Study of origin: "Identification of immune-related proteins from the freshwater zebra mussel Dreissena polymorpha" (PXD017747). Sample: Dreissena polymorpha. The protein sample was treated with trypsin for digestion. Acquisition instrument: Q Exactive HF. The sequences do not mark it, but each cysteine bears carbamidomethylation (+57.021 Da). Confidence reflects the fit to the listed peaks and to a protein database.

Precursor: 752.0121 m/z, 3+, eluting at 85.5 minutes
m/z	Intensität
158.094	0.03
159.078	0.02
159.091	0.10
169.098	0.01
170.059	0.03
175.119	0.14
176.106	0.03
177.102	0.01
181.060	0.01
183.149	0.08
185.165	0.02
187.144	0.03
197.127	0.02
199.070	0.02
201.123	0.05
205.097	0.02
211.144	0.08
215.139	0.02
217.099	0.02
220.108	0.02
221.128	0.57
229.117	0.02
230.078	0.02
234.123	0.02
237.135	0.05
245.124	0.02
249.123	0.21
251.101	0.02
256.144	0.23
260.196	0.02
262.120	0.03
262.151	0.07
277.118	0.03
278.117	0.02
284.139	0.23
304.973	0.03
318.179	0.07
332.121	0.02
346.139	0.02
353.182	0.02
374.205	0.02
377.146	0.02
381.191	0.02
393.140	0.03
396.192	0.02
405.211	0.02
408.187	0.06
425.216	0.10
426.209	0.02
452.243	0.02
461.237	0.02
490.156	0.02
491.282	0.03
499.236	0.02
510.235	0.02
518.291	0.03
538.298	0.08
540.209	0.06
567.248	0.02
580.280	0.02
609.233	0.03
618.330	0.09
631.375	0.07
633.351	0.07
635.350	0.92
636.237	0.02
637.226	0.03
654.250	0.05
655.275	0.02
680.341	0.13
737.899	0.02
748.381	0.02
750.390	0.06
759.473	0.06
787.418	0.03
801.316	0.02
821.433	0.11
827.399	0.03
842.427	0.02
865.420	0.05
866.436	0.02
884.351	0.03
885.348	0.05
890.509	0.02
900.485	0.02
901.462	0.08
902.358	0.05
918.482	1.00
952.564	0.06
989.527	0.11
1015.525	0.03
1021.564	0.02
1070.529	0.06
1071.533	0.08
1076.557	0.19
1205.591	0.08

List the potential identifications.
* TFFGGYDNFESAPWPLYSR - confident

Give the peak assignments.
y1-NH3 at 158.094, internal-SA at 159.078, immonium W at 159.091, internal-AP at 169.098, y1 at 175.119, internal-FG-CO at 177.102, internal-PL-CO at 183.149, internal-FG at 205.097, internal-PL at 211.144, a2 at 221.128, internal-DN at 230.078, internal-NF-CO at 234.123, y2-NH3 at 245.124, b2 at 249.123, internal-YS at 251.101, internal-PW-CO at 256.144, internal-NF at 262.120, y2 at 262.151, internal-FE at 277.118, internal-PW at 284.139, y5++ at 318.179, internal-PLY at 374.205, internal-DNF at 377.146, internal-PWP at 381.191, internal-YDN at 393.140, b3 at 396.192, y3-NH3 at 408.187, y3 at 425.216, internal-PLYS at 461.237, b5 at 510.235, y4 at 538.298, internal-YDNF at 540.209, y5-NH3 at 618.330, y5 at 635.350, y6 at 821.433, b8-H2O at 884.351, b8-NH3 at 885.348, y7-NH3 at 901.462, y7 at 918.482, y8 at 989.527, y9 at 1076.557, y10 at 1205.591